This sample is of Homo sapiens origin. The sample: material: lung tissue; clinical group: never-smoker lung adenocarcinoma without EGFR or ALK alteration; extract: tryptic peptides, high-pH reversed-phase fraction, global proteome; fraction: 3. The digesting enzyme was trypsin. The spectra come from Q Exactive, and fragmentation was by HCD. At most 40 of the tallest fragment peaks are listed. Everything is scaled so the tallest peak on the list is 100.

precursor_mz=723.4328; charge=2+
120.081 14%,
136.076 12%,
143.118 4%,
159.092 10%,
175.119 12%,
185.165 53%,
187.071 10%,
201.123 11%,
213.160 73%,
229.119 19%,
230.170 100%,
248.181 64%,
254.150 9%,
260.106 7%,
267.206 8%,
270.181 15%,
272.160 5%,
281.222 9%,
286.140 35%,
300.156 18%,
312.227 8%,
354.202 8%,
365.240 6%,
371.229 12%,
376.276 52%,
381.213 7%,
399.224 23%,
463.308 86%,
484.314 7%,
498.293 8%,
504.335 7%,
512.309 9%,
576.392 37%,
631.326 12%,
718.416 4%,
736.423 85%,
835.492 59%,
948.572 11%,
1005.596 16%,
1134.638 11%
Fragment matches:
376.276 → y1+ +K[+229.1629]
463.308 → y2+ +S
576.392 → y3+ +I
736.423 → y4+ +C[+57.0215]
835.492 → y5+ +V
948.572 → y6+ +I
1005.596 → y7+ +G
1134.638 → y8+ +E
213.160 → b2+ +VL
312.227 → b3+ +V
498.293 → b5+ +EG
718.416 → y4-H2O+
185.165 → a2+
187.071 → int(EG)
201.123 → int(IS)
229.119 → int(VE)
260.106 → int(VC[+57.0215])
270.181 → int(GIV)
286.140 → int(VEG)
300.156 → int(EGI)
399.224 → int(LVEG)
230.170 → intact tag
Proposed peptide: VLVEGIVC[+57.0215]ISK[+229.1629], probability 99%
Modifications: carbamidomethylation on C8 and a TMT 6/10/11-plex tag on K11 | Molecular formula: C62[13C]4H117N14[15N]O18S | Calculated monoisotopic mass: 1444.8526 Da | Precursor mass error: -1.1 ppm | Intensity explained: 77% | Bonds covered: 9 of 10 | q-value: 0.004 | Species: Homo sapiens | Observed mass: 1444.851 Da